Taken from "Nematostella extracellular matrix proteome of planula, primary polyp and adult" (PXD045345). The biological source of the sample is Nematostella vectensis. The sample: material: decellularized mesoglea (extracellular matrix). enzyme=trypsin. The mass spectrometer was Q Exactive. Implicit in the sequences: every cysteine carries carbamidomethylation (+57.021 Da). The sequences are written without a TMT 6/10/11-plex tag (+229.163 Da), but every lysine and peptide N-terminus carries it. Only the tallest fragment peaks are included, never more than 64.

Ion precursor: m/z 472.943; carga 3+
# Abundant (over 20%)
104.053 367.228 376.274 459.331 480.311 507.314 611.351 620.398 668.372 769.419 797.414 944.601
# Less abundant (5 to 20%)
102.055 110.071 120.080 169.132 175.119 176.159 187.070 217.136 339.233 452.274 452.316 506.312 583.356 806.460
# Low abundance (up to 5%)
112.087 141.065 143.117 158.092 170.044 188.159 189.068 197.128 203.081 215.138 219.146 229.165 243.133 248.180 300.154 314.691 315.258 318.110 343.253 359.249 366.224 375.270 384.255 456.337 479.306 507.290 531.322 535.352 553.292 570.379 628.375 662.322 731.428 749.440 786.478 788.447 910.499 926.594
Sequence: HLMGEIMK
Assignment confidence: very high
Matched intensity: 75%
Bonds covered: 7 of 7
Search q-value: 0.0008
From protein: V-type proton ATPase subunit D (NEMVEDRAFT_v1g104847, A7S4Z2)
Precursor neutral mass: 1415.807 Da
Residues whose order the peaks leave open: none
Peak identities:
- y1, 376.274
- y2, 507.314
- y3, 620.398
- y4, 749.440
- y5, 806.460
- b1, 367.228
- b2, 480.311
- b3, 611.351
- b4, 668.372
- b5, 797.414
- b6, 910.499
- y1-NH3, 359.249
- y4-H2O, 731.428
- y5-H2O, 788.447
- a1, 339.233
- a2, 452.316
- a3, 583.356
- a5, 769.419
- internal GE, 187.070
- internal MG, 189.068
- internal EI-CO, 215.138
- internal EI, 243.133
- internal GEI, 300.154
- internal MGE, 318.110
- immonium E, 102.055
- immonium M, 104.053
- immonium H, 110.071